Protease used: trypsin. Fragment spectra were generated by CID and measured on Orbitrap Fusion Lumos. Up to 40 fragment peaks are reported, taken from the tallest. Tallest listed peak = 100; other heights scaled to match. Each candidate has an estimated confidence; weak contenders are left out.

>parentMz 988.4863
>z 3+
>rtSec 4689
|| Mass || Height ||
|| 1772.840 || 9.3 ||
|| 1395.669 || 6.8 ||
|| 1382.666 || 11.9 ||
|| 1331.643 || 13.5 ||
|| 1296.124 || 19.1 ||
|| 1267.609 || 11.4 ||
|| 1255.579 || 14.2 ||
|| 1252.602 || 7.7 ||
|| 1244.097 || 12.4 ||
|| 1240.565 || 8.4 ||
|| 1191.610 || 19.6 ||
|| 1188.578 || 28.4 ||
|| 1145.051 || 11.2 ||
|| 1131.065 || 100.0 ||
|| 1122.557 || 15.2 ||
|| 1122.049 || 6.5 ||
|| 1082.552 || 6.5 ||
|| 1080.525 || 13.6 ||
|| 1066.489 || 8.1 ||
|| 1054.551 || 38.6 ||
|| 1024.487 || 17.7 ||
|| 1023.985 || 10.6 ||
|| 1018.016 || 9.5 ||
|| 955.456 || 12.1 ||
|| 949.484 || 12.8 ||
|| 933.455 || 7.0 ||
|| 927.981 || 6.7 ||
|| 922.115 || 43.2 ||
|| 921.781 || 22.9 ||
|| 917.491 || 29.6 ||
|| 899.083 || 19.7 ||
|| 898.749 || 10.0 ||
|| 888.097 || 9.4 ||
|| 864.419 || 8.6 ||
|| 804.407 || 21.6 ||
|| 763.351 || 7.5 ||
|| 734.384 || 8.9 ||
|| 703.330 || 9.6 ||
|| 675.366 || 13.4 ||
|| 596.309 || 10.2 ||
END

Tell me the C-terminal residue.
R = arginine.

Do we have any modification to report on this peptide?
No.

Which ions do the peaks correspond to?
y5 = 675.366, y6 = 804.407, y7 = 917.491, y8 = 1054.551, y9 = 1191.610, y9++ = 596.309, y11++ = 734.384, y15++ = 949.484, y16++ = 1018.016, y18++ = 1131.065, y19++ = 1188.578, y20++ = 1252.602, y21++ = 1296.124, y22++ = 1331.643, y22+++ = 888.097, y23+++ = 921.781, b7 = 703.330, b10 = 1066.489, b16 = 1772.840, b17++ = 955.456, b18++ = 1023.985, b19++ = 1080.525, b20++ = 1145.051, y18-NH3++ = 1122.557, y20-NH3++ = 1244.097, y23+++ isotope = 922.115, b18++ isotope = 1024.487

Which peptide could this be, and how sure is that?
SLTASQDPEHSLTEYIHHLEMIQQR (very strong)